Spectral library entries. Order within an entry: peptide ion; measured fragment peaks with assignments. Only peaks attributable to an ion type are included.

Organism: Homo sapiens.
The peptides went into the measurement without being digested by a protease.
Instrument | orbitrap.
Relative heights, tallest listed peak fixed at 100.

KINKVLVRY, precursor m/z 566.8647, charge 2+
* 84.082 (100%) <immonium K-NH3>
* 86.097 (54%) <immonium L/I>
* 87.056 (5%) <immonium N>
* 101.108 (11%) <a1>
* 112.087 (4%) <immonium R-NH3>
* 136.076 (85%) <immonium Y>
* 182.082 (29%) <y1>
* 242.187 (5%) <b2>
* 243.145 (6%) <int. NK>
* 338.182 (4%) <y2>
* 369.263 (7%) <int. LVR>
* 437.253 (3%) <y3>
* 502.813 (3%) <y8^2+>
* 550.339 (20%) <y4>
* 649.407 (39%) <y5>
* 777.501 (20%) <y6>
* 891.543 (80%) <y7>
* 1004.627 (31%) <y8>
* 1132.722 (47%) <precursor>
Estimated confidence: confident

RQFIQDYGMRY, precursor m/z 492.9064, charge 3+
* 120.081 (34%) <immonium F>
* 136.076 (100%) <immonium Y>
* 182.082 (30%) <y1>
* 244.094 (9%) <int. QD>
* 285.168 (23%) <b2>
* 321.156 (11%) <y2-NH3>
* 338.182 (6%) <y2>
* 404.242 (31%) <a3>
* 432.236 (83%) <b3>
* 469.223 (10%) <y3>
* 517.325 (34%) <a4>
* 526.246 (94%) <y4>
* 545.321 (58%) <b4>
* 673.380 (10%) <b5>
* 689.308 (57%) <y5>
* 771.379 (11%) <b6-NH3>
* 788.408 (50%) <b6>
* 804.336 (52%) <y6>
* 915.371 (19%) <y7-NH3>
* 932.395 (16%) <y7>
Estimated confidence: confident

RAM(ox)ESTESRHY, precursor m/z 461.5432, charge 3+
* 102.056 (42%) <immonium E>
* 110.072 (72%) <immonium H>
* 136.076 (76%) <immonium Y>
* 182.082 (32%) <y1>
* 188.095 (9%) <b3^2+>
* 228.148 (12%) <b2>
* 311.182 (14%) <b3-CH4SO>
* 319.138 (13%) <y2>
* 375.181 (35%) <b3>
* 504.224 (43%) <b4>
* 527.262 (13%) <b5-CH4SO>
* 562.272 (100%) <y4>
* 573.247 (8%) <b5-H2O>
* 591.253 (17%) <b5>
* 601.274 (10%) <b10^2+>
* 628.306 (9%) <b6-CH4SO>
* 674.292 (13%) <b6-H2O>
* 691.317 (53%) <y5>
* 692.311 (24%) <b6>
* 792.364 (47%) <y6>
* 1064.479 (23%) <b9>
* 1382.617 (57%) <precursor>
Estimated confidence: confident